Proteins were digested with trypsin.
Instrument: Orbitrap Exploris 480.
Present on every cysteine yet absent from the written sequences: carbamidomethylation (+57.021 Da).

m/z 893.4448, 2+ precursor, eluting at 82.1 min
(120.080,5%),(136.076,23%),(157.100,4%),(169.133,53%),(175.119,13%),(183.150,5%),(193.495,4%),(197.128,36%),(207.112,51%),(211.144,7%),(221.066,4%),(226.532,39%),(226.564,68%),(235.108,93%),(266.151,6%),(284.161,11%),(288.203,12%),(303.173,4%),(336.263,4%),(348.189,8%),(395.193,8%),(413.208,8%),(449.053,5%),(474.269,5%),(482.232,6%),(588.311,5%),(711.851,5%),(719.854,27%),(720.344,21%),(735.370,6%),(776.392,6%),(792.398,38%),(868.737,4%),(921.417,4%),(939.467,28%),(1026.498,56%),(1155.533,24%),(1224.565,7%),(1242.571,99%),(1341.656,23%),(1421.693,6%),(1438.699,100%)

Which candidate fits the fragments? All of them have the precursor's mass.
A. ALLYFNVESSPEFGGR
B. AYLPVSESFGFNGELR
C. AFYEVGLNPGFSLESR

B
Matching b and y ions: 1 for A, 16 for B and 1 for C.

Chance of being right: 0.99
Interpreted peaks:
120.08: imm. F
136.08: imm. Y
169.13: internal PV-28
175.12: y1
183.15: internal LP-28
197.13: internal PV
207.11: a2
211.14: internal LP
235.11: b2
266.15: internal PVS-18
284.16: internal PVS
288.20: y2
348.19: b3
474.27: y4
588.31: y5
719.85: y13(2+)
735.37: y6
776.39: y14(2+)
792.40: y7
939.47: y8
1026.50: y9
1155.53: y10
1224.57: y11-18
1242.57: y11
1341.66: y12
1438.70: y13